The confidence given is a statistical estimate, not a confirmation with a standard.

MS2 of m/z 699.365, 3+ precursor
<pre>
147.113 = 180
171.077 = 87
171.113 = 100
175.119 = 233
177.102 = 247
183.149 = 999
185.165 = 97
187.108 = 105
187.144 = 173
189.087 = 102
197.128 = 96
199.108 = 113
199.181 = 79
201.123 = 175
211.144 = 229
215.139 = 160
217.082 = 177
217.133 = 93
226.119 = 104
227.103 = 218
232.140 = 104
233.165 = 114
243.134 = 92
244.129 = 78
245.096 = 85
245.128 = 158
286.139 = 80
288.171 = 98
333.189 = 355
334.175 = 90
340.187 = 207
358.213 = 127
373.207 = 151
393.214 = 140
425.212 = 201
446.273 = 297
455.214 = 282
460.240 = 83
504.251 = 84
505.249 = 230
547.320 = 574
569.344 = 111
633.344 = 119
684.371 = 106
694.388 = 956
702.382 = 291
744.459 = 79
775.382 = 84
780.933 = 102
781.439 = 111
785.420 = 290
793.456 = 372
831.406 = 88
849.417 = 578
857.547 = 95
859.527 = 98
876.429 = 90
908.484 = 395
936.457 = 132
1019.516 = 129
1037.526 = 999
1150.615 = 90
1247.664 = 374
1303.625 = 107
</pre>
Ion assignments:
175.119 y1 +R
232.140 y2 +G
333.189 y3 +T
446.273 y4 +I
547.320 y5 +T
694.388 y6 +F
793.456 y7 +V
908.484 y8 +D
1037.526 y9 +E
1150.615 y10 +I
1247.664 y11 +P
217.082 b2 +TD
702.382 b6
849.417 b7 +M[Oxidation]
425.212 b7(2+)
1303.625 b11
775.382 b13(2+) +VF
1019.516 y9-H2O
684.371 b6-H2O
785.420 b7-CH4SO
831.406 b7-H2O
189.087 a2
183.149 PI-CO internal
187.144 TI-CO internal
197.128 TI-H2O internal
211.144 PI internal
215.139 TI internal
217.133 PF-CO internal
243.134 IE internal
244.129 DK internal
245.096 M[Oxidation]P internal
245.128 PF internal
340.187 PIE internal
358.213 PFL internal
373.207 TITG internal
455.214 PIED internal
505.249 PFLM[Oxidation] internal
Sequences that fit: {"TDKPFLM[Oxidation]PIEDVFTITGR": 0.99}
Calculated monoisotopic mass: 2095.0660 Da | Share of listed intensity explained: 76% | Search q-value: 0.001 | Protein match: Elongation factor Tu (tufA, F4LRF2) | Protein's organism: Tepidanaerobacter acetatoxydans | Measured neutral mass: 2095.073 Da | Specificity: one end was not made by the enzyme | Order not fixed by the main ion series: T1-D2, K3-L6

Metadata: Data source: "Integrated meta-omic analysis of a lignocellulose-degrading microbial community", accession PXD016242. Sample details: organism: SEM1b microbial consortium (Ruminiclostridium thermocellum, Coprothermobacter proteolyticus, Methanothermobacter thermautotrophicus and others); material: cells from culture; medium: spruce cellulose medium; time: 23 h. Proteolysis: trypsin. The mass spectrometer used was Q Exactive, with HCD as the fragmentation method.